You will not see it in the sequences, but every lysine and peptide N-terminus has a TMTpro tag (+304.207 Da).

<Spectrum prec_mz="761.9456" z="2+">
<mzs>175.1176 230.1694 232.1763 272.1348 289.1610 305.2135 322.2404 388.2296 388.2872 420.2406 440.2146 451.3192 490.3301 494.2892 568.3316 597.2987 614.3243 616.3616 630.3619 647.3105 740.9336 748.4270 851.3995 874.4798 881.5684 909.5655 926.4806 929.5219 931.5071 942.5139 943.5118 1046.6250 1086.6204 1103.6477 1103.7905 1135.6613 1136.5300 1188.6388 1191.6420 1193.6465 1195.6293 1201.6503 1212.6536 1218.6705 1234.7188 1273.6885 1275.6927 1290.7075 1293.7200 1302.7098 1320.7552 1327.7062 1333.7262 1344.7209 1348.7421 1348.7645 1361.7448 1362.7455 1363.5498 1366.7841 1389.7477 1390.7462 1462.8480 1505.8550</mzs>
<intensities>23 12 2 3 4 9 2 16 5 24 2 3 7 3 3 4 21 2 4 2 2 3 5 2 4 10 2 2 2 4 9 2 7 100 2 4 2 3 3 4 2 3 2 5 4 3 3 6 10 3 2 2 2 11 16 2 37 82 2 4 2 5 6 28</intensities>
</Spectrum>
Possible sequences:
#1 DGKPEVNR	secure
Error: +0.4 ppm | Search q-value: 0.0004 | Source protein: Unconventional myosin-VI (Myo6, Q64331) | Residues: 862-869 | Taxon: Mus musculus | Neutral mass: 1521.877 Da | Order not fixed by the main ion series: P4-E5
Fragment assignments:
175.12,y1
289.16,y2
388.23,y3
614.32,y5
1046.63,y6
1103.65,y7
420.24,b1
909.57,b3
1135.66,b5
568.33,b5++
1234.72,b6
1348.76,b7
272.13,y2-NH3
597.30,y5-NH3
1086.62,y7-NH3
881.57,a3
440.21,internal PEVN
490.33,internal GK
305.21,tag ion

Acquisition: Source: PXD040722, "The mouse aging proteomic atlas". Organism(s): Mus musculus. Sample details: strain: C57BL/6J; genotype: wild type; mixed in run: ages 6, 15, 24 and 30 months. The peptides result from digestion with trypsin. The instrument in this experiment was Orbitrap Fusion Lumos.